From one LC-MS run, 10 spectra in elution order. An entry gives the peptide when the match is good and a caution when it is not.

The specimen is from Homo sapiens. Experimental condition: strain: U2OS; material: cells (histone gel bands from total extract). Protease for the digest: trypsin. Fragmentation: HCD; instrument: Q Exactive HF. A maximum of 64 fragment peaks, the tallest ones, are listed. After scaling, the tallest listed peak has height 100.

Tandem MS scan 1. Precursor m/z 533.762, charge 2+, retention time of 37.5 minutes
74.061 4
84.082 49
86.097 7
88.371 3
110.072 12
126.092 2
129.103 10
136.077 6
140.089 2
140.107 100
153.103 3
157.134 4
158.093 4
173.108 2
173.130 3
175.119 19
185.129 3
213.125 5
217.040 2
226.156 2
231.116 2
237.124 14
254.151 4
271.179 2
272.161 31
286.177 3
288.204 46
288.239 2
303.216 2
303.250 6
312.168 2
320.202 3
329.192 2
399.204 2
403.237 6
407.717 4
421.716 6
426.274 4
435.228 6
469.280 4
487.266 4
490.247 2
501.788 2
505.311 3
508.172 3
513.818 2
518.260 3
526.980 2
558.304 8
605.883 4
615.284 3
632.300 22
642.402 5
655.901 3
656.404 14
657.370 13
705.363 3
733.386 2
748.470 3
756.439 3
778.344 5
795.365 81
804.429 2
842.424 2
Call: SK[Propionyl]YNDDIR (confidence 90%)
Share of listed intensity explained: 41% | From protein: Mitochondrial fission 1 protein (FIS1, Q9Y3D6) | Location: 45-52
Annotation:
74.061 4 unknown
84.082 49 unknown
86.097 7 imm. L/I
88.371 3 unknown
110.072 12 unknown
126.092 2 unknown
129.103 10 unknown
136.077 6 imm. Y
140.089 2 unknown
140.107 100 unknown
153.103 3 unknown
157.134 4 unknown
158.093 4 y1-NH3
173.108 2 unknown
173.130 3 unknown
175.119 19 y1
185.129 3 unknown
213.125 5 unknown
217.040 2 unknown
226.156 2 unknown
231.116 2 unknown
237.124 14 unknown
254.151 4 b2-H2O
271.179 2 y2-NH3
272.161 31 b2
286.177 3 unknown
288.204 46 y2
288.239 2 unknown
303.216 2 unknown
303.250 6 unknown
312.168 2 unknown
320.202 3 unknown
329.192 2 unknown
399.204 2 unknown
403.237 6 unknown
407.717 4 unknown
421.716 6 unknown
426.274 4 unknown
435.228 6 b3
469.280 4 unknown
487.266 4 unknown
490.247 2 y7 2+
501.788 2 unknown
505.311 3 unknown
508.172 3 YNDD internal
513.818 2 unknown
518.260 3 y4
526.980 2 unknown
558.304 8 unknown
605.883 4 unknown
615.284 3 unknown
632.300 22 y5
642.402 5 unknown
655.901 3 unknown
656.404 14 unknown
657.370 13 unknown
705.363 3 unknown
733.386 2 unknown
748.470 3 unknown
756.439 3 unknown
778.344 5 y6-NH3
795.365 81 y6
804.429 2 unknown
842.424 2 unknown

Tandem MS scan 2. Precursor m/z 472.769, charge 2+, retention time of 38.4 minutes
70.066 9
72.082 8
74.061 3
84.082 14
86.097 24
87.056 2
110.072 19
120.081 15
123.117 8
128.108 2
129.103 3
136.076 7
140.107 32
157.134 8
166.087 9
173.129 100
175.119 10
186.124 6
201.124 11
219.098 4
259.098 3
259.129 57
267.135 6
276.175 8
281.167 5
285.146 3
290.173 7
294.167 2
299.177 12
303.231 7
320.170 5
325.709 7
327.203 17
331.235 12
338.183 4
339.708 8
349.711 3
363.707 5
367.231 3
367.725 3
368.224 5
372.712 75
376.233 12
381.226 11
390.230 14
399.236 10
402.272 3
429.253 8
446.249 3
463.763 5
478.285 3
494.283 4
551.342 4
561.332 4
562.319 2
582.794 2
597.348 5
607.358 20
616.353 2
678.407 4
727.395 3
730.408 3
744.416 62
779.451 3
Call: SIHRK[Propionyl]TF (confidence 90%)
Share of listed intensity explained: 57% | From protein: Alpha-centractin (ACTR1A, P61163) | Location: 370-376
Annotation:
70.066 9 unknown
72.082 8 unknown
74.061 3 imm. T
84.082 14 unknown
86.097 24 imm. L/I
87.056 2 unknown
110.072 19 imm. H
120.081 15 imm. F
123.117 8 unknown
128.108 2 unknown
129.103 3 unknown
136.076 7 unknown
140.107 32 unknown
157.134 8 unknown
166.087 9 y1
173.129 100 a2
175.119 10 unknown
186.124 6 unknown
201.124 11 b2
219.098 4 unknown
259.098 3 unknown
259.129 57 unknown
267.135 6 y2
276.175 8 unknown
281.167 5 unknown
285.146 3 unknown
290.173 7 unknown
294.167 2 HR internal
299.177 12 unknown
303.231 7 unknown
320.170 5 b3-H2O
325.709 7 unknown
327.203 17 unknown
331.235 12 unknown
338.183 4 b3
339.708 8 b5 2+
349.711 3 unknown
363.707 5 y5-H2O 2+
367.231 3 unknown
367.725 3 unknown
368.224 5 unknown
372.712 75 y5 2+
376.233 12 unknown
381.226 11 b6-H2O 2+
390.230 14 b6 2+
399.236 10 unknown
402.272 3 unknown
429.253 8 y6 2+
446.249 3 unknown
463.763 5 prec-H2O 2+
478.285 3 HRK[Propionyl] internal
494.283 4 b4
551.342 4 unknown
561.332 4 unknown
562.319 2 unknown
582.794 2 unknown
597.348 5 unknown
607.358 20 y4
616.353 2 unknown
678.407 4 b5
727.395 3 y5-NH3
730.408 3 unknown
744.416 62 y5
779.451 3 b6

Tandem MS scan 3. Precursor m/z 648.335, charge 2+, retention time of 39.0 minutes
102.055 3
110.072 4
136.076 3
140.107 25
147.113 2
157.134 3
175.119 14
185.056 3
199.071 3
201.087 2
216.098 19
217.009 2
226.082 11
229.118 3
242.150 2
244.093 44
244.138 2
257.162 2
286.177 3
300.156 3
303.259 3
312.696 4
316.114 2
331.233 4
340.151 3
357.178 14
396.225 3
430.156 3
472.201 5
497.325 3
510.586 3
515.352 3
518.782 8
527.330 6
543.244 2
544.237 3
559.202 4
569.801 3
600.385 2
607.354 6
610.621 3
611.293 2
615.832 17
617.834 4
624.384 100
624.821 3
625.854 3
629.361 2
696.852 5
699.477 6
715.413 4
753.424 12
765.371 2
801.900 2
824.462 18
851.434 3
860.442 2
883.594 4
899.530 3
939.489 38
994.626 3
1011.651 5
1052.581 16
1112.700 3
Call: NEIDAEPPAK[Propionyl]R (confidence 90%)
Share of listed intensity explained: 65% | From protein: Ribosome biogenesis protein BRX1 homolog (BRIX1, Q8TDN6) | Location: 22-32
Annotation:
102.055 3 imm. E
110.072 4 unknown
136.076 3 unknown
140.107 25 unknown
147.113 2 unknown
157.134 3 unknown
175.119 14 y1
185.056 3 unknown
199.071 3 unknown
201.087 2 AE internal
216.098 19 a2
217.009 2 unknown
226.082 11 b2-H2O
229.118 3 ID internal
242.150 2 unknown
244.093 44 b2
244.138 2 unknown
257.162 2 unknown
286.177 3 unknown
300.156 3 IDA internal
303.259 3 unknown
312.696 4 y5 2+
316.114 2 DAE internal
331.233 4 unknown
340.151 3 b3-NH3
357.178 14 b3
396.225 3 unknown
430.156 3 unknown
472.201 5 b4
497.325 3 unknown
510.586 3 unknown
515.352 3 unknown
518.782 8 unknown
527.330 6 y4
543.244 2 b5
544.237 3 unknown
559.202 4 unknown
569.801 3 unknown
600.385 2 unknown
607.354 6 y5-NH3
610.621 3 unknown
611.293 2 unknown
615.832 17 unknown
617.834 4 unknown
624.384 100 y5
624.821 3 unknown
625.854 3 unknown
629.361 2 unknown
696.852 5 unknown
699.477 6 unknown
715.413 4 unknown
753.424 12 y6
765.371 2 unknown
801.900 2 unknown
824.462 18 y7
851.434 3 unknown
860.442 2 unknown
883.594 4 unknown
899.530 3 unknown
939.489 38 y8
994.626 3 unknown
1011.651 5 unknown
1052.581 16 y9
1112.700 3 unknown

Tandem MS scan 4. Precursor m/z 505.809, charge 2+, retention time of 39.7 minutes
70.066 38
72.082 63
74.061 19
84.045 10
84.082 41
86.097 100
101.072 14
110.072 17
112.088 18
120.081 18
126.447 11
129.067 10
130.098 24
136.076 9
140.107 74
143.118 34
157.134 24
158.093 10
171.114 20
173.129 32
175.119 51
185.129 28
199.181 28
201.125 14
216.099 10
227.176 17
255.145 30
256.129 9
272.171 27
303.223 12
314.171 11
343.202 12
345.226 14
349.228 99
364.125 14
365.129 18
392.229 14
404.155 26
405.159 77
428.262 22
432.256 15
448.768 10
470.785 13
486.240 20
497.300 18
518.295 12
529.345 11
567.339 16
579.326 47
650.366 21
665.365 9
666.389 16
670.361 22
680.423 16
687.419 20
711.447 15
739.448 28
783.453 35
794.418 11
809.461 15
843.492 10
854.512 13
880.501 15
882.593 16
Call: LAELRGVPR (confidence 40%); SK[Propionyl]RTPLPR (confidence 20%)
More than one sequence is compatible with the scan.
Annotation, assuming the first:
70.066 38 imm. P
72.082 63 imm. V
74.061 19 unknown
84.045 10 imm. E-H2O
84.082 41 unknown
86.097 100 imm. L/I
101.072 14 unknown
110.072 17 unknown
112.088 18 imm. R-NH3
120.081 18 unknown
126.447 11 unknown
129.067 10 unknown
130.098 24 unknown
136.076 9 unknown
140.107 74 unknown
143.118 34 unknown
157.134 24 a2
158.093 10 y1-NH3
171.114 20 unknown
173.129 32 unknown
175.119 51 y1
185.129 28 b2
199.181 28 unknown
201.125 14 unknown
216.099 10 unknown
227.176 17 unknown
255.145 30 y2-NH3
256.129 9 unknown
272.171 27 y2
303.223 12 unknown
314.171 11 b3
343.202 12 unknown
345.226 14 unknown
349.228 99 y6 2+
364.125 14 unknown
365.129 18 unknown
392.229 14 unknown
404.155 26 unknown
405.159 77 unknown
428.262 22 y4
432.256 15 unknown
448.768 10 unknown
470.785 13 unknown
486.240 20 unknown
497.300 18 prec-NH3 2+
518.295 12 unknown
529.345 11 unknown
567.339 16 y5-NH3
579.326 47 unknown
650.366 21 unknown
665.365 9 unknown
666.389 16 unknown
670.361 22 unknown
680.423 16 y6-NH3
687.419 20 unknown
711.447 15 a7
739.448 28 b7
783.453 35 unknown
794.418 11 unknown
809.461 15 y7-NH3
843.492 10 unknown
854.512 13 unknown
880.501 15 y8-NH3
882.593 16 unknown

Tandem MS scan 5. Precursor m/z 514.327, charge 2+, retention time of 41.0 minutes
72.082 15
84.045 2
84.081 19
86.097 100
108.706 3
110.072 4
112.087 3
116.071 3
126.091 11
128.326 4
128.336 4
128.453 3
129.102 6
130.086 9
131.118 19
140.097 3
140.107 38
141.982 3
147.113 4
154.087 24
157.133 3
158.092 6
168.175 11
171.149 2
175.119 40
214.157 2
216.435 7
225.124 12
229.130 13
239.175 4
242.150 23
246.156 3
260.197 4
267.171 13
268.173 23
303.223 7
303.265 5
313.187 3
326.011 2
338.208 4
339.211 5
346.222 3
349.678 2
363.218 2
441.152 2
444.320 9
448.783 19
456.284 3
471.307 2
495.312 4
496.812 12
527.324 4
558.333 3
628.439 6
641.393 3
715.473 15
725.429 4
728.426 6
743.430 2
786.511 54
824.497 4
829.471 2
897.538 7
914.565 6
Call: IQASK[Propionyl]K[Propionyl]LK (confidence 90%)
Share of listed intensity explained: 47% | From protein: 6-phosphogluconate dehydrogenase, decarboxylating (PGD, P52209) | Location: 298-305
Annotation:
72.082 15 unknown
84.045 2 imm. Q-NH3
84.081 19 imm. K-NH3
86.097 100 imm. L/I
108.706 3 unknown
110.072 4 unknown
112.087 3 unknown
116.071 3 unknown
126.091 11 unknown
128.326 4 unknown
128.336 4 unknown
128.453 3 unknown
129.102 6 y1-H2O
130.086 9 y1-NH3
131.118 19 unknown
140.097 3 unknown
140.107 38 unknown
141.982 3 unknown
147.113 4 y1
154.087 24 unknown
157.133 3 unknown
158.092 6 unknown
168.175 11 unknown
171.149 2 unknown
175.119 40 unknown
214.157 2 a2
216.435 7 unknown
225.124 12 b2-NH3
229.130 13 unknown
239.175 4 unknown
242.150 23 b2
246.156 3 unknown
260.197 4 y2
267.171 13 unknown
268.173 23 unknown
303.223 7 unknown
303.265 5 unknown
313.187 3 b3
326.011 2 unknown
338.208 4 unknown
339.211 5 unknown
346.222 3 unknown
349.678 2 unknown
363.218 2 unknown
441.152 2 unknown
444.320 9 y3
448.783 19 y7-H2O 2+
456.284 3 SK[Propionyl]K[Propionyl] internal
471.307 2 unknown
495.312 4 unknown
496.812 12 unknown
527.324 4 unknown
558.333 3 unknown
628.439 6 y4
641.393 3 unknown
715.473 15 y5
725.429 4 unknown
728.426 6 unknown
743.430 2 unknown
786.511 54 y6
824.497 4 unknown
829.471 2 unknown
897.538 7 y7-NH3
914.565 6 y7

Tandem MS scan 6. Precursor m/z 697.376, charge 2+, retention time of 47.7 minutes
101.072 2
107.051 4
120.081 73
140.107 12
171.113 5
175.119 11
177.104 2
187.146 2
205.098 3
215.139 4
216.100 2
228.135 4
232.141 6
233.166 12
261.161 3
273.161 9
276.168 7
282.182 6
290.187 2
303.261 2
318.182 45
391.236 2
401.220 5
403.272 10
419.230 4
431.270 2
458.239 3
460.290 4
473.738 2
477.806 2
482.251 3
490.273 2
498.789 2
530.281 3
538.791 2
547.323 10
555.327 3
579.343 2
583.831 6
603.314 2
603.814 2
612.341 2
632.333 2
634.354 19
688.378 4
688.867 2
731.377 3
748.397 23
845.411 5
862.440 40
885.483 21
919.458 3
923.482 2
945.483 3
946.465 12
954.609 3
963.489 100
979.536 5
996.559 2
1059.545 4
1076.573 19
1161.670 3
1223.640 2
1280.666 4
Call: LGFITNNSSK[Propionyl]TR (confidence 90%)
Share of listed intensity explained: 80% | From protein: Glycerol-3-phosphate phosphatase (PGP, A6NDG6) | Location: 63-74
Annotation:
101.072 2 unknown
107.051 4 unknown
120.081 73 imm. F
140.107 12 unknown
171.113 5 b2
175.119 11 y1
177.104 2 GF-CO internal
187.146 2 IT-CO internal
205.098 3 GF internal
215.139 4 IT internal
216.100 2 TN internal
228.135 4 unknown
232.141 6 unknown
233.166 12 FI-CO internal
261.161 3 FI internal
273.161 9 unknown
276.168 7 y2
282.182 6 unknown
290.187 2 a3
303.261 2 unknown
318.182 45 b3
391.236 2 unknown
401.220 5 unknown
403.272 10 a4
419.230 4 GFIT internal
431.270 2 b4
458.239 3 unknown
460.290 4 y3
473.738 2 y8-NH3 2+
477.806 2 unknown
482.251 3 y8 2+
490.273 2 unknown
498.789 2 unknown
530.281 3 y9-NH3 2+
538.791 2 y9 2+
547.323 10 y4
555.327 3 unknown
579.343 2 unknown
583.831 6 unknown
603.314 2 y10-H2O 2+
603.814 2 y10-NH3 2+
612.341 2 unknown
632.333 2 unknown
634.354 19 y5
688.378 4 prec-H2O 2+
688.867 2 prec-NH3 2+
731.377 3 y6-NH3
748.397 23 y6
845.411 5 y7-NH3
862.440 40 y7
885.483 21 unknown
919.458 3 unknown
923.482 2 unknown
945.483 3 y8-H2O
946.465 12 y8-NH3
954.609 3 unknown
963.489 100 y8
979.536 5 unknown
996.559 2 unknown
1059.545 4 y9-NH3
1076.573 19 y9
1161.670 3 unknown
1223.640 2 y10
1280.666 4 y11

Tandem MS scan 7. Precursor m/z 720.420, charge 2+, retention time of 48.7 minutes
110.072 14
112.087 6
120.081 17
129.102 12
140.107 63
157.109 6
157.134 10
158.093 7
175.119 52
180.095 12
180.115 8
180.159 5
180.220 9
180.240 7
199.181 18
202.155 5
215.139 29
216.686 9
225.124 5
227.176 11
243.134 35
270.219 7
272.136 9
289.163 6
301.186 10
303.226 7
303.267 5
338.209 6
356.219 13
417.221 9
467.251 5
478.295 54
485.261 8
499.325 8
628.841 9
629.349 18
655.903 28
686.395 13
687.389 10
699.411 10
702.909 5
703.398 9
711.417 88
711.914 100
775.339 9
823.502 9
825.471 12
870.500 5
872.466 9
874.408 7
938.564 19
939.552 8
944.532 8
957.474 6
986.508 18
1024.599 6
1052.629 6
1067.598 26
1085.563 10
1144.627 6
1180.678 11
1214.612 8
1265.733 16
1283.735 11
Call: ELIELRNK[Propionyl]VNR (confidence 90%)
Share of listed intensity explained: 59% | From protein: Protein TFG (TFG, Q92734) | Location: 108-118
Annotation:
110.072 14 unknown
112.087 6 imm. R-NH3
120.081 17 unknown
129.102 12 unknown
140.107 63 unknown
157.109 6 y1-H2O
157.134 10 unknown
158.093 7 y1-NH3
175.119 52 y1
180.095 12 unknown
180.115 8 unknown
180.159 5 unknown
180.220 9 unknown
180.240 7 unknown
199.181 18 LI-CO internal
202.155 5 unknown
215.139 29 a2
216.686 9 unknown
225.124 5 b2-H2O
227.176 11 LI internal
243.134 35 b2
270.219 7 unknown
272.136 9 y2-NH3
289.163 6 y2
301.186 10 unknown
303.226 7 unknown
303.267 5 unknown
338.209 6 b3-H2O
356.219 13 b3
417.221 9 unknown
467.251 5 b4-H2O
478.295 54 y7 2+
485.261 8 b4
499.325 8 unknown
628.841 9 unknown
629.349 18 unknown
655.903 28 y10 2+
686.395 13 y5
687.389 10 unknown
699.411 10 unknown
702.909 5 unknown
703.398 9 unknown
711.417 88 prec-H2O 2+
711.914 100 prec-NH3 2+
775.339 9 unknown
823.502 9 unknown
825.471 12 y6-NH3
870.500 5 unknown
872.466 9 unknown
874.408 7 unknown
938.564 19 y7-NH3
939.552 8 unknown
944.532 8 unknown
957.474 6 unknown
986.508 18 unknown
1024.599 6 unknown
1052.629 6 unknown
1067.598 26 y8-NH3
1085.563 10 unknown
1144.627 6 unknown
1180.678 11 y9-NH3
1214.612 8 unknown
1265.733 16 b10
1283.735 11 unknown

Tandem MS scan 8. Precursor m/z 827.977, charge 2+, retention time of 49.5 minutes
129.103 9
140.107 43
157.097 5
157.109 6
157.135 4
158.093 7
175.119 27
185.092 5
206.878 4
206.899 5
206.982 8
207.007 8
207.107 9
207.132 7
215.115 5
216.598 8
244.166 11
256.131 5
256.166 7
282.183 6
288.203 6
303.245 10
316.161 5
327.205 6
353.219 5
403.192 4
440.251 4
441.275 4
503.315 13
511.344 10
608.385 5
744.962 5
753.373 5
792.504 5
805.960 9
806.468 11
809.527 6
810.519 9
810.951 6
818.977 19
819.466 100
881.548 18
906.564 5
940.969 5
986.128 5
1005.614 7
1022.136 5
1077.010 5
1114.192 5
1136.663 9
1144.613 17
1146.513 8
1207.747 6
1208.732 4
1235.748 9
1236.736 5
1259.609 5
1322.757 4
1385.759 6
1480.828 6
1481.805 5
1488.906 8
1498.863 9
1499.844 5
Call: RLLQPK[Propionyl]NVMVSTGR (confidence 90%)
Share of listed intensity explained: 49%
Annotation:
129.103 9 unknown
140.107 43 unknown
157.097 5 unknown
157.109 6 y1-H2O
157.135 4 unknown
158.093 7 y1-NH3
175.119 27 y1
185.092 5 unknown
206.878 4 unknown
206.899 5 unknown
206.982 8 unknown
207.007 8 unknown
207.107 9 unknown
207.132 7 unknown
215.115 5 y2-NH3
216.598 8 unknown
244.166 11 unknown
256.131 5 unknown
256.166 7 unknown
282.183 6 PK[Propionyl] internal
288.203 6 unknown
303.245 10 unknown
316.161 5 y3-NH3
327.205 6 unknown
353.219 5 unknown
403.192 4 y4-NH3
440.251 4 unknown
441.275 4 unknown
503.315 13 b8 2+
511.344 10 b4
608.385 5 b5
744.962 5 unknown
753.373 5 unknown
792.504 5 b6
805.960 9 unknown
806.468 11 unknown
809.527 6 unknown
810.519 9 unknown
810.951 6 unknown
818.977 19 prec-H2O 2+
819.466 100 prec-NH3 2+
881.548 18 unknown
906.564 5 b7
940.969 5 unknown
986.128 5 unknown
1005.614 7 b8
1022.136 5 unknown
1077.010 5 unknown
1114.192 5 unknown
1136.663 9 b9
1144.613 17 y10
1146.513 8 unknown
1207.747 6 unknown
1208.732 4 unknown
1235.748 9 b10
1236.736 5 unknown
1259.609 5 unknown
1322.757 4 b11
1385.759 6 y12
1480.828 6 b13
1481.805 5 y13-NH3
1488.906 8 unknown
1498.863 9 y13
1499.844 5 unknown

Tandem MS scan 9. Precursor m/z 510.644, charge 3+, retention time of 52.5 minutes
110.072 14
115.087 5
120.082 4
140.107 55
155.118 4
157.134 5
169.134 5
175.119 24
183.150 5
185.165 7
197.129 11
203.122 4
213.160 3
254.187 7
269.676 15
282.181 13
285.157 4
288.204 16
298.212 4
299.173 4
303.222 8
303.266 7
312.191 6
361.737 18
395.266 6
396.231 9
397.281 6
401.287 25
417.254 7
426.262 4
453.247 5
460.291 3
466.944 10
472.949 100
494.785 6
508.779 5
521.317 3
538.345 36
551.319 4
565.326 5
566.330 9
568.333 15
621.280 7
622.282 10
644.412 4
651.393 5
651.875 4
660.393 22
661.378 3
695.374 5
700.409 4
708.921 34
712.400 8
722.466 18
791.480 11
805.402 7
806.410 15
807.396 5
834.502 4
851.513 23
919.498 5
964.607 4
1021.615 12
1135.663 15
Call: IPK[Propionyl]NGIEK[Propionyl]HLLR (confidence 90%)
Share of listed intensity explained: 65% | From protein: Asparagine synthetase [glutamine-hydrolyzing] (ASNS, P08243) | Location: 438-449
Annotation:
110.072 14 imm. H
115.087 5 unknown
120.082 4 unknown
140.107 55 unknown
155.118 4 unknown
157.134 5 unknown
169.134 5 unknown
175.119 24 y1
183.150 5 a2
185.165 7 unknown
197.129 11 unknown
203.122 4 unknown
213.160 3 unknown
254.187 7 PK[Propionyl]-CO internal
269.676 15 y4 2+
282.181 13 PK[Propionyl] internal
285.157 4 NGI internal
288.204 16 y2
298.212 4 unknown
299.173 4 K[Propionyl]N internal
303.222 8 unknown
303.266 7 unknown
312.191 6 unknown
361.737 18 y5 2+
395.266 6 b3
396.231 9 unknown
397.281 6 unknown
401.287 25 y3
417.254 7 y6-H2O 2+
426.262 4 y6 2+
453.247 5 PK[Propionyl]NG internal
460.291 3 unknown
466.944 10 unknown
472.949 100 y11 3+
494.785 6 unknown
508.779 5 unknown
521.317 3 y4-NH3
538.345 36 y4
551.319 4 unknown
565.326 5 b9 2+
566.330 9 b5
568.333 15 y9 2+
621.280 7 unknown
622.282 10 unknown
644.412 4 unknown
651.393 5 y10-H2O 2+
651.875 4 y10-NH3 2+
660.393 22 y10 2+
661.378 3 unknown
695.374 5 PK[Propionyl]NGIE internal
700.409 4 y11-NH3 2+
708.921 34 y11 2+
712.400 8 unknown
722.466 18 y5
791.480 11 unknown
805.402 7 unknown
806.410 15 unknown
807.396 5 unknown
834.502 4 unknown
851.513 23 y6
919.498 5 unknown
964.607 4 unknown
1021.615 12 y8
1135.663 15 y9

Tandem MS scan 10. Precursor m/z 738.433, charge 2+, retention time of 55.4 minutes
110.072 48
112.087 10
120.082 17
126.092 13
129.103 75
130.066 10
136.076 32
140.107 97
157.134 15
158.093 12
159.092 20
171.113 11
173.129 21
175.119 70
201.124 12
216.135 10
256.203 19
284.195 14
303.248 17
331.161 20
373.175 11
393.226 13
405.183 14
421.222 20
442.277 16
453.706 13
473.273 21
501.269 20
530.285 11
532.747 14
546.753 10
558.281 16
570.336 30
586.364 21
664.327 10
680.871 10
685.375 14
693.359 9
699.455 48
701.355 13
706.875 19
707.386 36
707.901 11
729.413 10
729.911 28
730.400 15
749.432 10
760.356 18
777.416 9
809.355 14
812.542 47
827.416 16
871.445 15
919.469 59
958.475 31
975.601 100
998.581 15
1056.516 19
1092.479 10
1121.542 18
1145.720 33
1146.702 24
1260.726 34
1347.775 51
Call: KSDGIYIINLK[Propionyl]R (confidence 90%)
Share of listed intensity explained: 39%
Annotation:
110.072 48 unknown
112.087 10 imm. R-NH3
120.082 17 unknown
126.092 13 unknown
129.103 75 unknown
130.066 10 unknown
136.076 32 imm. Y
140.107 97 unknown
157.134 15 unknown
158.093 12 y1-NH3
159.092 20 unknown
171.113 11 unknown
173.129 21 unknown
175.119 70 y1
201.124 12 unknown
216.135 10 b2
256.203 19 unknown
284.195 14 unknown
303.248 17 unknown
331.161 20 b3
373.175 11 SDGI internal
393.226 13 unknown
405.183 14 unknown
421.222 20 unknown
442.277 16 unknown
453.706 13 unknown
473.273 21 a5
501.269 20 b5
530.285 11 unknown
532.747 14 unknown
546.753 10 unknown
558.281 16 unknown
570.336 30 unknown
586.364 21 y4
664.327 10 b6
680.871 10 unknown
685.375 14 unknown
693.359 9 unknown
699.455 48 y5
701.355 13 unknown
706.875 19 unknown
707.386 36 unknown
707.901 11 unknown
729.413 10 unknown
729.911 28 prec-NH3 2+
730.400 15 unknown
749.432 10 unknown
760.356 18 unknown
777.416 9 b7
809.355 14 unknown
812.542 47 y6
827.416 16 unknown
871.445 15 unknown
919.469 59 unknown
958.475 31 unknown
975.601 100 y7
998.581 15 unknown
1056.516 19 unknown
1092.479 10 unknown
1121.542 18 unknown
1145.720 33 y9
1146.702 24 unknown
1260.726 34 y10
1347.775 51 y11